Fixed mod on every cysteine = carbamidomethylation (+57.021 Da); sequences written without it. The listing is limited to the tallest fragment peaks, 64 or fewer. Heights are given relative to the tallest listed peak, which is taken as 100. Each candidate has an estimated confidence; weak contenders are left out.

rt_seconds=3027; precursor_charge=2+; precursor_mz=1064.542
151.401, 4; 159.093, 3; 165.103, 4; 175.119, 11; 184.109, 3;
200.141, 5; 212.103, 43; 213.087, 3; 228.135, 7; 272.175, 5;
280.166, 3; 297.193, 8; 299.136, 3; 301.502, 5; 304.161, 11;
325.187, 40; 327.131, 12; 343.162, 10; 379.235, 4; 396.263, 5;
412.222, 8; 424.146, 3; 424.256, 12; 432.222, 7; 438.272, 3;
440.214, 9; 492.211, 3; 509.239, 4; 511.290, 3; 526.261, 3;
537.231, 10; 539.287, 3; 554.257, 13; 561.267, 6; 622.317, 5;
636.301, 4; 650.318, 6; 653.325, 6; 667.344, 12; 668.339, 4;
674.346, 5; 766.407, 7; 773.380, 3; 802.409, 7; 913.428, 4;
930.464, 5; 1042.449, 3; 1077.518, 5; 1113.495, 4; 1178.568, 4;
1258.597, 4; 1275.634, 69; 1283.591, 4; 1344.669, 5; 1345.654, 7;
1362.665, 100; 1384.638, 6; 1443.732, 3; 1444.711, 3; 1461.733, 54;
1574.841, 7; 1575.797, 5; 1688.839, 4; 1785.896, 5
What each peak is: y(1) +R at 175.12 | y(2) +E at 304.16 | y(3) +Q at 432.22 | y(4) +E at 561.27 | y(5) +L at 674.35 | y(6) +Q at 802.41 | y(7) +Q at 930.46 | y(8) +F at 1077.52 | y(9) +T at 1178.57 | y(10) +P at 1275.63 | y(11) +S at 1362.67 | y(12) +V at 1461.73 | y(13) +I at 1574.84 | y(14) +N at 1688.84 | y(15) +P at 1785.90 | b(2) +IN at 228.14 | b(3) +D at 343.16 | b(4) +P at 440.21 | b(5) +N at 554.26 | b(6) +I at 667.34 | b(7) +V at 766.41 | y(7)-NH3 at 913.43 | y(10)-NH3 at 1258.60 | y(11)-H2O at 1344.67 | y(11)-NH3 at 1345.65 | y(12)-H2O at 1443.73 | y(12)-NH3 at 1444.71 | b(5)-NH3 at 537.23 | b(6)-NH3 at 650.32 | a(2) at 200.14 | a(4) at 412.22 | a(5) at 526.26 | int. PN-CO at 184.11 | int. PN at 212.10 | int. DP at 213.09 | int. PNI at 325.19 | int. NDP at 327.13 | int. PNIV at 424.26 | int. PNIVS at 511.29
Plausible peptides:
* INDPNIVSPTFQQLEQER | 99%
Chemical formula: C92H146N26O32
Monoisotopic mass: 2127.0596 Da
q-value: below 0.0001
Organism: Streptomyces peucetius
Order taken from the database: I1-N2

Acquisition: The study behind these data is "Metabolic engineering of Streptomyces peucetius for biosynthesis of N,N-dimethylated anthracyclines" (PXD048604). Source organism: Streptomyces peucetius subsp. caesius. Digested with trypsin. Instrument: Q Exactive HF (fragmentation by HCD).